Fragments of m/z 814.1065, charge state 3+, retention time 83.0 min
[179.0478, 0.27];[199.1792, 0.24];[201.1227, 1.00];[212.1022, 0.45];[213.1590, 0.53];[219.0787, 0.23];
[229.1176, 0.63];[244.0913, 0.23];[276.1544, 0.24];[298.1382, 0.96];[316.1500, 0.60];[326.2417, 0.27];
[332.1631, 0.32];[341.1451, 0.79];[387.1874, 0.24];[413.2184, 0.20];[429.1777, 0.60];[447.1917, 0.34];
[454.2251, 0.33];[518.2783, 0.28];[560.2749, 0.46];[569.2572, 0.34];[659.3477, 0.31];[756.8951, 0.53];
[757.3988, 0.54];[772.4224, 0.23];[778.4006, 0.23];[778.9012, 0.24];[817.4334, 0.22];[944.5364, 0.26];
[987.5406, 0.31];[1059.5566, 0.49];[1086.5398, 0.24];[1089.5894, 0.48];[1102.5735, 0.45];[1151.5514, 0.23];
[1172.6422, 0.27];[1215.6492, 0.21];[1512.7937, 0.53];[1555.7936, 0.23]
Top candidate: DLSMIVLLPNEIDGLQK(carb)LEEK, probability 0.70; else none of these, probability 0.30
Neutral mass: 2439.298 Da
Interpreted peaks:
276.1544 y(2)
518.2783 y(4)
817.4334 y(6)
987.5406 y(8)
1102.5735 y(9)
1215.6492 y(10)
1555.7936 y(13)
778.4006 y(13) 2+
229.1176 b(2)
316.1500 b(3)
447.1917 b(4)
560.2749 b(5)
659.3477 b(6)
772.4224 b(7)
387.1874 y(3)-H2O
298.1382 b(3)-H2O
429.1777 b(4)-H2O
201.1227 a(2)
212.1022 internal PN
213.1590 internal IV
219.0787 internal SM
244.0913 internal NE
326.2417 internal IVL
332.1631 internal LSM
341.1451 internal PNE
454.2251 internal LPNE
569.2572 internal PNEID
778.9012 y(13) 2+ iso1

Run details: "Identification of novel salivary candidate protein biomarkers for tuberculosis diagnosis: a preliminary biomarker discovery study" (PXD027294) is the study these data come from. This sample is of Homo sapiens origin. The sample: material: saliva. Digestion enzyme: trypsin. MS instrument: Q Exactive | fragmentation: HCD.